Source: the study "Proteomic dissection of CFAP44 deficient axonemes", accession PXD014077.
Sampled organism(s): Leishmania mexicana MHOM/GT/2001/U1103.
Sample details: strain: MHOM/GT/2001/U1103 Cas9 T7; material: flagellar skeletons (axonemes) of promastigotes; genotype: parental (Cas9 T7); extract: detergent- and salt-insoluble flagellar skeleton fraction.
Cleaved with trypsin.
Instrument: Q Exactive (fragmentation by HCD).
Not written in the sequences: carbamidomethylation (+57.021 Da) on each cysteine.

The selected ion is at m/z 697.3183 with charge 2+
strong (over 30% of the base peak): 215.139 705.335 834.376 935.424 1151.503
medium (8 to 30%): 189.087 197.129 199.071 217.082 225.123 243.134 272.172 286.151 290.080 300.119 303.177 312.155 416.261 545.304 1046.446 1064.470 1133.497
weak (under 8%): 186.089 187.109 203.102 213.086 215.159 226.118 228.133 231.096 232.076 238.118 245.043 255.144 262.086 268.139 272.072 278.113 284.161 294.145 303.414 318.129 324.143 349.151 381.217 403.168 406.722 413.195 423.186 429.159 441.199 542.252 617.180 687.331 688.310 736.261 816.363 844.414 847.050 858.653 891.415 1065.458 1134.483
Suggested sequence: EISETECEIQR
How sure: confident, 99%
Mods: only the fixed ones | Elemental formula: C55H92N16O24S | Cleavages seen: 8 of 10 | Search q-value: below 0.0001 | Protein: Kinesin motor domain-containing protein (LMXM_36_5150, E9ATU9) | Order taken from the database: E1-I2, Q10-R11
Assigned peaks: 189.087: int(SE-CO), 199.071: int(SE-H2O), 203.102: int(ET-CO), 213.086: int(ET-H2O), 215.139: a_2, 217.082: int(SE), 225.123: b_2-H2O, 231.096: int(ET), 243.134: b_2, 262.086: int(EC-CO), 272.072: int(EC-H2O), 286.151: y_2-NH3, 290.080: int(EC), 300.119: int(SET-H2O), 303.177: y_2, 312.155: b_3-H2O, 318.129: int(SET), 403.168: int(CEI), 416.261: y_3, 441.199: b_4-H2O, 545.304: y_4, 688.310: precursor-H2O++, 705.335: y_5, 816.363: y_6-H2O, 834.376: y_6, 935.424: y_7, 1064.470: y_8, 1133.497: y_9-H2O, 1134.483: y_9-NH3, 1151.503: y_9